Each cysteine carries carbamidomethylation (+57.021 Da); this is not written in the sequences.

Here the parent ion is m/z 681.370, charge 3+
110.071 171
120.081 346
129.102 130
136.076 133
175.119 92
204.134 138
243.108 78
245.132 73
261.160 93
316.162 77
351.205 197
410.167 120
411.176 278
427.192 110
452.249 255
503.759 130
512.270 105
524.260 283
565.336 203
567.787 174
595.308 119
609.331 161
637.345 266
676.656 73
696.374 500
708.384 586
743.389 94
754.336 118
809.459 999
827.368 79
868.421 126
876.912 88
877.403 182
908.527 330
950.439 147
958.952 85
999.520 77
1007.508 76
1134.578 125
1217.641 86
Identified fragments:
* 204.134 = y2
* 351.205 = y3
* 452.249 = y4
* 565.336 = y5
* 696.374 = y6
* 809.459 = y7
* 908.527 = y8
* 411.176 = b3
* 524.260 = b4
* 637.345 = b5
* 708.384 = b6
* 503.759 = b9^2
* 1134.578 = b10
* 567.787 = b10^2
* 129.102 = y1-18
* 243.108 = int. NQ
* 245.132 = int. IM
* 427.192 = int. PSNQ
* 110.071 = H immonium
* 120.081 = F immonium
Peptide: SWHIIAPSNQVIMLTFGK (prob. 99%)
Modifications: none; Share of listed intensity explained: 72%; Bond coverage: 12 of 17; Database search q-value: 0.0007; Protein's organism: Mus musculus; Cleavage: one end was not made by the enzyme; Stretches of unproven order: S1-H3, P7-N9, G17-K18

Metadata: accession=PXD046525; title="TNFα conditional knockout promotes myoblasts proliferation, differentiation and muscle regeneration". Species sampled: Mus musculus. Sample details: material: primary myoblasts; genotype: floxed control (Tnf flox); time: 2 days differentiation; extract: nuclear protein fraction. Enzyme: trypsin. Run on Orbitrap Exploris 480, fragmented with HCD.